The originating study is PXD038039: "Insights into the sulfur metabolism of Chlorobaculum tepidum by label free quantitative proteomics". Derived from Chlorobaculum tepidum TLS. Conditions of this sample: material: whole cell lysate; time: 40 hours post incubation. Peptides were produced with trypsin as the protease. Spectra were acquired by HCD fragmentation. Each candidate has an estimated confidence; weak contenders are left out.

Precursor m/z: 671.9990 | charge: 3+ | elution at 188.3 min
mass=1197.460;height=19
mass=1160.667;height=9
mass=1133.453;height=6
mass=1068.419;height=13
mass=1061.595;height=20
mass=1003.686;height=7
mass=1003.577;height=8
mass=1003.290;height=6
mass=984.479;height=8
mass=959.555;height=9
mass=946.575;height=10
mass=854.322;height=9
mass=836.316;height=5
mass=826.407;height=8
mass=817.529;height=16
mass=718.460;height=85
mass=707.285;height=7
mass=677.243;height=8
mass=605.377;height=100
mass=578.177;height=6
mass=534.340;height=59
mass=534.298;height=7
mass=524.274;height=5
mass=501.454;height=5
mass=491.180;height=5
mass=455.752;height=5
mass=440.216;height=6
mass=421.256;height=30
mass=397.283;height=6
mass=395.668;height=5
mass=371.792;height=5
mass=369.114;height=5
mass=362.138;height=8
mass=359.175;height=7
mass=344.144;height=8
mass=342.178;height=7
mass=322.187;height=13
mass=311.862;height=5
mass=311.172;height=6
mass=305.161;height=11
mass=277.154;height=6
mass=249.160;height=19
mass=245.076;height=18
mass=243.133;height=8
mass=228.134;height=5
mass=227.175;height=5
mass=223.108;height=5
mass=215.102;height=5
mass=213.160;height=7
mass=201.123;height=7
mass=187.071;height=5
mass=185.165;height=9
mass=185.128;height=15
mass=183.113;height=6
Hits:
- LYDGEEM[+15.9949]VDEVIALVFR: high
Elemental formula: C90H140N20O30S
Theoretical neutral mass: 2012.9765 Da
Precursor mass error: -0.7 ppm
Cleavages seen: 11 of 16
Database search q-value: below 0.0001
From protein: tRNA modification GTPase MnmE (mnmE, Q8KAS1)
Location: 67-83
Organism: Chlorobaculum tepidum
Identified fragments: 322.187 -> y2+ | 421.256 -> y3+ | 534.340 -> y4+ | 605.377 -> y5+ | 718.460 -> y6+ | 817.529 -> y7+ | 946.575 -> y8+ | 1061.595 -> y9+ | 1160.667 -> y10+ | 277.154 -> b2+ | 707.285 -> b6+ | 854.322 -> b7+ | 1068.419 -> b9+ | 1197.460 -> b10+ | 305.161 -> y2-NH3+ | 836.316 -> b7-H2O+ | 249.160 -> a2+ | 185.128 -> IA internal | 185.165 -> VI-CO internal | 187.071 -> GE internal | 213.160 -> VI internal | 215.102 -> VD internal | 245.076 -> DE internal | 344.144 -> VDE internal | 362.138 -> M[+15.9949]VD internal | 397.283 -> VIAL internal | 491.180 -> EM[+15.9949]VD internal